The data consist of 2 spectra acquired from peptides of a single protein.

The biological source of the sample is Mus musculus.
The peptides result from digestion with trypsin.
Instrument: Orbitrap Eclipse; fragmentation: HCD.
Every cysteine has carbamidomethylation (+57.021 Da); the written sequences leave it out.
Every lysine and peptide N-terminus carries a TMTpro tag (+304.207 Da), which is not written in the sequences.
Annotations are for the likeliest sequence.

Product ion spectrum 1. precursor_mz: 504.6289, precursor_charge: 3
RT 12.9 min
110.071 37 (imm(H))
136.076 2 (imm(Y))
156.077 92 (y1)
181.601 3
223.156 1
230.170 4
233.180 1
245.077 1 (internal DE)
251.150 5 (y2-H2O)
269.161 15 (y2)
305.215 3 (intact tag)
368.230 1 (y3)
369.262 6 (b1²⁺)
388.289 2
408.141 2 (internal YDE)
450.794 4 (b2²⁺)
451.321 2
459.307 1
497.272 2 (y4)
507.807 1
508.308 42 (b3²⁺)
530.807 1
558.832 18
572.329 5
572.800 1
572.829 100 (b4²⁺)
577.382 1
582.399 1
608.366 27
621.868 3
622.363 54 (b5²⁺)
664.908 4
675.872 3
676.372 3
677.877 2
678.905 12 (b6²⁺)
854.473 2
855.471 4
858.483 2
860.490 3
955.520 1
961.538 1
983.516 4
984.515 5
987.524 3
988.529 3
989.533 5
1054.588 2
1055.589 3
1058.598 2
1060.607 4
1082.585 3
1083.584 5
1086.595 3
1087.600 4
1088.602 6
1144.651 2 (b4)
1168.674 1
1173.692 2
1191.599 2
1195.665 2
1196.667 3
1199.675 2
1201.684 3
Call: KYDEVLH (secure, 99%)

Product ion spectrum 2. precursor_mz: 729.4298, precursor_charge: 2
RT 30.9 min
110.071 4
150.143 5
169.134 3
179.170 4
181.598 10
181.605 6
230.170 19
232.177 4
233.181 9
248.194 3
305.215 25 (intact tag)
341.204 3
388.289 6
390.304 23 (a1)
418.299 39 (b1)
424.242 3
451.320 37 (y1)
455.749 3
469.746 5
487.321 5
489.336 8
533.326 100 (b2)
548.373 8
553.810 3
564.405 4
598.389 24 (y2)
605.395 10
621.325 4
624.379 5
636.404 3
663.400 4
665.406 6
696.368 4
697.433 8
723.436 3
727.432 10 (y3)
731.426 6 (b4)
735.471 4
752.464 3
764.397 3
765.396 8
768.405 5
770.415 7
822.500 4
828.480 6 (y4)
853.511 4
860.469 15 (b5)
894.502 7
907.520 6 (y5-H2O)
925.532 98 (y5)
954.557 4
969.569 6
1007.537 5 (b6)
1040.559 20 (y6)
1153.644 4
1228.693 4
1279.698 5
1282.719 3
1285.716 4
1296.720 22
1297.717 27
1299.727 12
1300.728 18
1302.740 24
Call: IDPTEFK (secure, 99%)

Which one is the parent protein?
Coatomer subunit alpha (Copa, Q8CIE6).

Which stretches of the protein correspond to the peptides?
IDPTEFK (592-598), KYDEVLH (607-613).

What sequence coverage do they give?
14 of 1224 amino acid residues (1%).